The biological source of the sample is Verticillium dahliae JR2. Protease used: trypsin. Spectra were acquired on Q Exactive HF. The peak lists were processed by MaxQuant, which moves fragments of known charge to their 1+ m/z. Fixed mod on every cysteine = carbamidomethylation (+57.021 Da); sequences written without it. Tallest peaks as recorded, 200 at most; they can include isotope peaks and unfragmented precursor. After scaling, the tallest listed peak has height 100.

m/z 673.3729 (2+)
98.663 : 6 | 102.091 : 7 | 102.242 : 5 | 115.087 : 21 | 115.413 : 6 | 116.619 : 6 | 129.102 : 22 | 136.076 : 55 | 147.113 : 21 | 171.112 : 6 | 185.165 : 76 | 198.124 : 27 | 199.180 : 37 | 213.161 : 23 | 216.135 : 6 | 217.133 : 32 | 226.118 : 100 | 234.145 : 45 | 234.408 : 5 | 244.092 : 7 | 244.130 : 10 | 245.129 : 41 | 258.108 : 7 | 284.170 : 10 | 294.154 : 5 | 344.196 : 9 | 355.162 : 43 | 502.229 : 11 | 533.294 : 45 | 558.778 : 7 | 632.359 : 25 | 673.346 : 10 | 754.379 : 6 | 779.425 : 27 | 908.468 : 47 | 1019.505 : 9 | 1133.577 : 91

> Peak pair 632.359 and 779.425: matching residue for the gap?
The match is phenylalanine (F): gap 147.066, residue mass 147.068.

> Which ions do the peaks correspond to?
y1 +K	147.113
y2 +S	234.145
y5 +GLE	533.294
y6 +V	632.359
y7 +F	779.425
y8 +E	908.468
y10 +PQ	1133.577
b2 +VL	213.161
y1-H2O	129.102
y2-H2O	216.135
y9-NH3	1019.505
y10-NH3^2	558.778
a2	185.165
GL internal	171.112
PQ-CO internal	198.124
PQ internal	226.118
QE internal	258.108
PQE internal	355.162
PQEF internal	502.229

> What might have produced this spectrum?
1) VLPQEFVGLESK | 99%